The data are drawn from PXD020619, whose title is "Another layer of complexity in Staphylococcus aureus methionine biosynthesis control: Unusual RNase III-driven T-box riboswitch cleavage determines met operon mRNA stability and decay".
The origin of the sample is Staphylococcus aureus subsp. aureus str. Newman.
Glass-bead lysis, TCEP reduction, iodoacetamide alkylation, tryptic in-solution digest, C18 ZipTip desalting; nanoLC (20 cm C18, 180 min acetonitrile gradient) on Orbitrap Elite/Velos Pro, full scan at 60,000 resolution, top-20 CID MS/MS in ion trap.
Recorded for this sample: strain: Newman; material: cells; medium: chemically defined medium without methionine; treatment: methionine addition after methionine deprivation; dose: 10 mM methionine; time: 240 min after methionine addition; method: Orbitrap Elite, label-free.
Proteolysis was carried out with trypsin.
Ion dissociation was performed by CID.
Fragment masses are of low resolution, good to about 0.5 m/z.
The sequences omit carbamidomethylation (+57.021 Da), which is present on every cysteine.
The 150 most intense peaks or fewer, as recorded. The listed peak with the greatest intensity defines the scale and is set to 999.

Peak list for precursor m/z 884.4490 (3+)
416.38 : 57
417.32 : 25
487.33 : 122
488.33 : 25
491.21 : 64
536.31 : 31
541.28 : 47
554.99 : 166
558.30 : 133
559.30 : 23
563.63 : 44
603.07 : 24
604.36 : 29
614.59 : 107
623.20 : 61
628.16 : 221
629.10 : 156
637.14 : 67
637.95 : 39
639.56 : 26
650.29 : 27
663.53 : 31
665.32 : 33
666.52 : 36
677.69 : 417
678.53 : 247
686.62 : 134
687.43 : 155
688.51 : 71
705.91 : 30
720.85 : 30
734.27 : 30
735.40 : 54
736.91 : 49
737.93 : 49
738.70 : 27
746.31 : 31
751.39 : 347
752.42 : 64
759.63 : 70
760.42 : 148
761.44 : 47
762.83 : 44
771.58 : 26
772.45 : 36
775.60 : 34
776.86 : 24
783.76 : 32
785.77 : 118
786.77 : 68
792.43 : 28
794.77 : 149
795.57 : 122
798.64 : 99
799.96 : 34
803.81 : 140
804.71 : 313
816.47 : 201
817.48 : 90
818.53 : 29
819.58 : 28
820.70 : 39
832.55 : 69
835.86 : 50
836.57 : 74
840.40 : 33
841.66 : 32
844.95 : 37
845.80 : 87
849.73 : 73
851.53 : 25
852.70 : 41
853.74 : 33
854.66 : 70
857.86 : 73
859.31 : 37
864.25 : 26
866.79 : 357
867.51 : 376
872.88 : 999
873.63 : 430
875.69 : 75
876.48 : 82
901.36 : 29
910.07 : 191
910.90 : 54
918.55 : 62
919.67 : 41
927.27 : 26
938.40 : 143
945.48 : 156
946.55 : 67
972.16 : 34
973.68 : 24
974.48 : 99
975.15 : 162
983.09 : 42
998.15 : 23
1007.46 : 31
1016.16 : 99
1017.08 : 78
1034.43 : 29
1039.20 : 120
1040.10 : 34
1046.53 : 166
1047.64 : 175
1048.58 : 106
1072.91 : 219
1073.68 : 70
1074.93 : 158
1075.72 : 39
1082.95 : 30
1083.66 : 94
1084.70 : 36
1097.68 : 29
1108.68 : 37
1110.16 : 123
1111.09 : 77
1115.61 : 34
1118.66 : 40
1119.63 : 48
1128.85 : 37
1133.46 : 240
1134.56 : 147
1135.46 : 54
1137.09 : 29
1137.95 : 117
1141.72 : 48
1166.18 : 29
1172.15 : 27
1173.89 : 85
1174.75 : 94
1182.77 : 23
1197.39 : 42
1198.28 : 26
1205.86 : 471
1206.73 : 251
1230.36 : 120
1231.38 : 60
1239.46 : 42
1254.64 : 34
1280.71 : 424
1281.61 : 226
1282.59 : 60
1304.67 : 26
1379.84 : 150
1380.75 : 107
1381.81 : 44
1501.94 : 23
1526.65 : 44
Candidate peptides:
  QLHEIRPNHFVFSTEEEAAQLR	99%
Modified residues: none
Elemental formula: C117H179N35O36
Backbone bonds with an ion: 15 of 21
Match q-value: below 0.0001
Organism: Staphylococcus aureus
Observed mass: 2650.325 Da
Interpreted peaks:
mz,ion
416.38,y3 +QLR
487.33,y4 +A
558.30,y5 +A
687.43,y6 +E
816.47,y7 +E
945.48,y8 +E
1046.53,y9 +T
1133.46,y10 +S
1280.71,y11 +F
1379.84,y12 +V
938.40,y16²⁺
1016.16,y17²⁺ +R
1072.91,y18²⁺ +I
1137.09,y19²⁺ +E
1205.86,y20²⁺ +H
686.62,b11²⁺
1047.64,b17²⁺
1115.61,y10-H2O
491.21,b4-NH3
604.36,b5-NH3
1254.64,b10-H2O
1230.36,b21-H2O²⁺
677.69,y17³⁺ or b11-H2O²⁺
751.39,b12-H2O²⁺ or b12-NH3²⁺
488.33,y4+i
559.30,y5+i
688.51,y6+i
817.48,y7+i
946.55,y8+i
1134.56,y10+i
1281.61,y11+i
1380.75,y12+i